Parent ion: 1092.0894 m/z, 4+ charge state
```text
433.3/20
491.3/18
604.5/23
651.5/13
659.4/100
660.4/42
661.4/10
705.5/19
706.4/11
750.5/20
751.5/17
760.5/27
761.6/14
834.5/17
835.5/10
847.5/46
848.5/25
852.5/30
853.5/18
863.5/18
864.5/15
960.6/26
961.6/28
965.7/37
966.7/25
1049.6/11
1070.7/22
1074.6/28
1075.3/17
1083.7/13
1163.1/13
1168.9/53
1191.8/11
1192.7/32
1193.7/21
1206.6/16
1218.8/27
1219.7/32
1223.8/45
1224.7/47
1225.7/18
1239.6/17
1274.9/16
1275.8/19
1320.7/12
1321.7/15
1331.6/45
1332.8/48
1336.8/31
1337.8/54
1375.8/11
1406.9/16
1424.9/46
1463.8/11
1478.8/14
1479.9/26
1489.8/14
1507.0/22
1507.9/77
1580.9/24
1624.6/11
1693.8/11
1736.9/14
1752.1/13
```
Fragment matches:
651.5 y3 +QFK[TMT6plex]
750.5 y4 +V
863.5 y5 +L
1218.8 y21++
1275.8 y22++ +N
1580.9 y28++
1375.8 b10
1168.9 b19++
1274.9 b21++ +LV
1752.1 b31++
Best candidate: [TMT6plex]-MDVLQFLEGIPVDENAVHVLVDNNGQGLGQALVQFK[TMT6plex]
Conf.: fairly confident, 90%
Could also be: -
Mods: a TMT 6/10/11-plex tag on the N-terminus and a TMT 6/10/11-plex tag on K36; Elemental formula: C190[13C]8H316N48[15N]2O58S; Error: +0.9 ppm; Matched intensity: 13%; Bond coverage: 9 of 35; Protein's organism: Homo sapiens; Observed mass: 4364.328 Da; Order taken from the database: M1-E8, G9-I10, P11-E14, A16-V19, L20-V21, D22-A31, Q34-K36

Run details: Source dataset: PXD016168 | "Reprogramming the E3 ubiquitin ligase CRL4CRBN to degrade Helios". Species: Homo sapiens. Conditions of this sample: run type: fraction series; strain: Jurkat; material: cells; health: T-cell acute lymphoblastic leukemia cell line; time: 4 hours; tmt channels: vehicle (DMSO) x3, ALV1 1 µM, ALV2 1 µM; fraction: 10. Digestion of the proteins employed trypsin. Instrument: Orbitrap Fusion Lumos (fragmentation by CID). Expect fragment mass errors of up to 0.5 m/z.